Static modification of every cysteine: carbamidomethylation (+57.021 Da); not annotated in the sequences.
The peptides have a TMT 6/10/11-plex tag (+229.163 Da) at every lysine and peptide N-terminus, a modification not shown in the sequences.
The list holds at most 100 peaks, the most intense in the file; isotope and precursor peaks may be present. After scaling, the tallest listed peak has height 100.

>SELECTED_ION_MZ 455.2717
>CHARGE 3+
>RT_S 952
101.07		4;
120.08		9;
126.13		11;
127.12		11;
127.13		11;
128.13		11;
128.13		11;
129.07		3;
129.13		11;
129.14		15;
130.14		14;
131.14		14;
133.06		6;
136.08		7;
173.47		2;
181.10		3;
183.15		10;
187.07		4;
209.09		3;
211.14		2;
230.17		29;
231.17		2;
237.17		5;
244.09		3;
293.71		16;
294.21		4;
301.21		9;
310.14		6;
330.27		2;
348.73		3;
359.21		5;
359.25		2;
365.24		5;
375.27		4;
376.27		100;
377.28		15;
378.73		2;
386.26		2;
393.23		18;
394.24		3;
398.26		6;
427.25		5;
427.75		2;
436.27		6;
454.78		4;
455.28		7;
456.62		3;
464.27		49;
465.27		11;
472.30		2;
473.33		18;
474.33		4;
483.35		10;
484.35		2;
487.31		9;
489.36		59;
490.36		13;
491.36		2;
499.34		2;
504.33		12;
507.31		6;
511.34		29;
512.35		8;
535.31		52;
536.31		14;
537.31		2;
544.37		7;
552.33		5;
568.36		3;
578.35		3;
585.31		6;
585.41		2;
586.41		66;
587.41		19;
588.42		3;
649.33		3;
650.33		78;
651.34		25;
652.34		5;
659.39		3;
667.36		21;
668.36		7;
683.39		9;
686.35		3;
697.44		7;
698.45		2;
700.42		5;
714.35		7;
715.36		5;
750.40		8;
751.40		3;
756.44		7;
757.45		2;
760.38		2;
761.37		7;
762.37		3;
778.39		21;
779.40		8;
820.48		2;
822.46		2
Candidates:
1. YAADQPLK (99%)
Modified residues: only the fixed ones | Formula: C57[13C]8H104N12[15N]2O17 | Monoisotopic mass: 1362.7913 Da | Error: +1.4 ppm | Cleavages seen: 7 of 7 | Protein: Adenosylhomocysteinase (CTHT_0031560, G0S4M7) | Protein positions: 40-47 | Species: Chaetomium thermophilum | Neutral mass: 1362.793 Da | Stretches of unproven order: none
Assignments:
376.27  y1
650.33  b4
586.41  y3
489.36  y2
535.31  b3
464.27  b2
230.17  tag ion
651.34  b4 isotope
778.39  b5
587.41  y3 isotope
393.23  b1
293.71  y3++
377.28  y1 isotope
129.14  reporter ion
131.14  reporter ion
536.31  b3 isotope
130.14  reporter ion
490.36  y2 isotope
128.13  reporter ion
128.13  reporter ion
129.13  reporter ion
127.13  reporter ion
127.12  reporter ion
465.27  b2 isotope
126.13  reporter ion
183.15  PL-CO internal
779.40  b5 isotope
750.40  a5
136.08  imm. Y
697.44  y4-NH3
761.37  b5-NH3
436.27  a2
507.31  a3
365.24  a1
652.34  b4 2nd isotope
101.07  imm. Q
187.07  AD internal
294.21  y3++ isotope
588.42  y3 2nd isotope
394.24  b1 isotope
244.09  DQ internal
762.37  b5-NH3 isotope
751.40  a5 isotope
698.45  y4-NH3 isotope
231.17  tag ion isotope
760.38  b5-H2O
211.14  PL internal
359.25  y1-NH3
537.31  b3 2nd isotope
491.36  y2 2nd isotope
Probably co-isolated: APIPPDAPK (3+, m/z 455.28): b2 398.26, y2 473.33, b3 511.34, y3 544.37, y4 659.39, y5 756.44, b6 820.48

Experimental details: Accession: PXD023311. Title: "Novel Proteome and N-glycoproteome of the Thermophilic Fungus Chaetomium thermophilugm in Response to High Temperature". Sample: Thermochaetoides thermophila. Experimental condition: strain: CGMCC 3.17990; material: mycelium; medium: CCM medium; time: 3 days growth; temperature: 30, 50 and 55 °C mixed in one TMT set; fraction: 3. Proteolysis: trypsin. Setup: Q Exactive Plus, HCD.